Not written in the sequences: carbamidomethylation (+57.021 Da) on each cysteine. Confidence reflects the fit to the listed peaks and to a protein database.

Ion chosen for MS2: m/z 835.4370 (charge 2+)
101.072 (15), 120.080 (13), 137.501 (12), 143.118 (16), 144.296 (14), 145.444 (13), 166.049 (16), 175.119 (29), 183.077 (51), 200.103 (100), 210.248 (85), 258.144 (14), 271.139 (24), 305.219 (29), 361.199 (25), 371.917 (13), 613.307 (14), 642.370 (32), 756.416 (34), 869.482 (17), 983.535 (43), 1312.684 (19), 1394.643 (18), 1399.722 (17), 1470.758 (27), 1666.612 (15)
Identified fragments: 175.119 -> y1; 361.199 -> y2; 642.370 -> y5; 756.416 -> y6; 869.482 -> y7; 983.535 -> y8; 1312.684 -> y11; 1399.722 -> y12; 1470.758 -> y13; 200.103 -> b2; 271.139 -> b3; 183.077 -> b2-17; 101.072 -> imm Q
Best match: AQASDTLNINPAIWR
Confidence in the match: 0.99
Mods: none; Formula: C73H116N22O23; Mass error: +0.6 ppm; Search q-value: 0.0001; Source protein: L-lactate dehydrogenase (ldh, Q07251); Position in protein: 319-333; Protein's organism: Cupriavidus necator; Order not shown by the fragments: A1-Q2, D5-L7, P11-I13

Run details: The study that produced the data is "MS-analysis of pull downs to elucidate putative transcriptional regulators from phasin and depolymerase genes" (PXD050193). Sample organism: Cupriavidus necator H16. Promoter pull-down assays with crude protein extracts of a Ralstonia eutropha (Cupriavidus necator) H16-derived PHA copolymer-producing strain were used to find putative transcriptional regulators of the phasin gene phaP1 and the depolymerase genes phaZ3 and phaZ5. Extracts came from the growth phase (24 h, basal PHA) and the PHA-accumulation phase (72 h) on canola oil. Sample details: strain: Re2058/pCB113 (derived from H16); material: promoter pull-down eluate from crude protein extract; medium: mineral salts medium with canola oil and urea; treatment: promoter DNA pull-down. The protease used was trypsin. Instrument | Q Exactive HF. Processing: isotope clusters collapsed and converted to charge 1; other peaks left as measured.